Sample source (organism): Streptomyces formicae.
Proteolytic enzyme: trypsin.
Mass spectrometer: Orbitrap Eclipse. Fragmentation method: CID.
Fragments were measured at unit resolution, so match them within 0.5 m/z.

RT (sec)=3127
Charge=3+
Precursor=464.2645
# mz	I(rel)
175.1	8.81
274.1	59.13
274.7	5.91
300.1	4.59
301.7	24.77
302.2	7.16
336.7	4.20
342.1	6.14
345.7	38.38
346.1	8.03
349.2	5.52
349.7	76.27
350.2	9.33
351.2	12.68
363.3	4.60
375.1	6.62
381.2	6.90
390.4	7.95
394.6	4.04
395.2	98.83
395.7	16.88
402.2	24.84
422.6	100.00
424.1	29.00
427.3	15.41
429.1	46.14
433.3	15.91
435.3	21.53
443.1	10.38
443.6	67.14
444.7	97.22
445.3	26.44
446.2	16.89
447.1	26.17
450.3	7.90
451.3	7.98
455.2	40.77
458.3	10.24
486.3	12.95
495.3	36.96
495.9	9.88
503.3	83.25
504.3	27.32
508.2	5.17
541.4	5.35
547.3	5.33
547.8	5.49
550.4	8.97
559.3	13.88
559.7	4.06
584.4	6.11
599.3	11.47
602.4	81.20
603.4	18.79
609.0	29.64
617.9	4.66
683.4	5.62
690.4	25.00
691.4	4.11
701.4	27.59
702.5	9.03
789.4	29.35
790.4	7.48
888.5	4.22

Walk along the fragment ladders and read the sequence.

Taking the precursor at m/z 464.2645 with its charge of 3+, we get a neutral mass of 1389.772 Da.

Reading from the C-terminal end, the y series starts at water plus a proton (19.018):
y1 175.1: +156.1 = R
y2 274.1: +99.0 = V
y3 402.2: +128.1 = Q
y4 503.3: +101.1 = T
y5 602.4: +99.1 = V
y6 701.4: +99.0 = V
Remainder from the last y ion to MH+: 689.4 = a gap of unknown composition

Reading from the N-terminal end, the b series starts at a proton (1.007):
b? 433.3: +432.3 = maybe Q, or A + G, after taking off the terminal +304.21; order not shown
b? 690.4: +257.1 = maybe A + W, or C(+57.02) + P, or E + Q, or R + T; order not shown
b? 789.4: +99.0 = V
b? 888.5: +99.1 = V

These steps get as far as <gap 432.3><gap 257.1>VVTQVR, leaving the gaps open.

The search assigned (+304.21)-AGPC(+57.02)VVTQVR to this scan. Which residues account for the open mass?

432.3: (+304.21)-AG, 432.266 by calculation
257.1: PC(+57.02), 257.083 by calculation
Its calculated mass is 1389.772 Da, and the precursor gives 1389.772.

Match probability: 0.99
Fragment ions:
y1 175.1
y2 274.1
y5(2+) 301.7
b4(2+) 345.7
y6(2+) 351.2
b5(2+) 395.2
y3 402.2
b2 433.3
b6(2+) 444.7
precursor-H2O(3+) 458.3
b7-H2O(2+) or y4-NH3 486.3
b7(2+) 495.3
y4 503.3
y4+i 504.3
y9(2+) 508.2
b8-H2O(2+) 550.4
b8(2+) 559.3
y5-H2O 584.4
y5 602.4
y5+i 603.4
b9(2+) 609.0
y6-H2O 683.4
b4 690.4
b4+i 691.4
y6 701.4
y6+i 702.5
b5 789.4
b5+i 790.4
b6 888.5